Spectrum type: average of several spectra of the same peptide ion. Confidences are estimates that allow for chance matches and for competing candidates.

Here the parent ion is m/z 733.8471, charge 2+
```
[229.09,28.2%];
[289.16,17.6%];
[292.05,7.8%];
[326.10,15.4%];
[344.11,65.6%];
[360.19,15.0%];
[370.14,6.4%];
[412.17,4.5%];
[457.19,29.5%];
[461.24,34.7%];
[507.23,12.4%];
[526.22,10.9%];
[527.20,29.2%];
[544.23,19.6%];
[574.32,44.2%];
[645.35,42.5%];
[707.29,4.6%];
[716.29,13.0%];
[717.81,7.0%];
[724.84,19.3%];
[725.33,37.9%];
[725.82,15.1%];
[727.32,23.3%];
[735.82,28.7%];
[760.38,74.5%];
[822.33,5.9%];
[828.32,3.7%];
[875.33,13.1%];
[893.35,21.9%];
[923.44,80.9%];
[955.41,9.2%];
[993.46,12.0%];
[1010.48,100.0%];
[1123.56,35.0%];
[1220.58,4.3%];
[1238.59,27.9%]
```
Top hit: NNDLSYDAITAGGR (99%)
Modifications: none
Molecular formula: C60H95N19O24
Monoisotopic mass: 1465.6797 Da
Bonds covered: 10 of 13
Explained peaks: y3 = 289.16, y4 = 360.19, y5 = 461.24, y6 = 574.32, y7 = 645.35, y8 = 760.38, y9 = 923.44, y10 = 1010.48, y11 = 1123.56, y12 = 1238.59, b2 = 229.09, b3 = 344.11, b4 = 457.19, b5 = 544.23, b6 = 707.29, b7 = 822.33, b8 = 893.35, y10-NH3 = 993.46, y12-H2O = 1220.58, b3-H2O = 326.10, b5-H2O = 526.22, b5-NH3 = 527.20, b8-H2O = 875.33, p-H2O++ = 724.84, p-NH3++ = 725.33, p-NH3++ M+1 = 725.82

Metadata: Sample origin: Zea mays. Fragmentation: CID.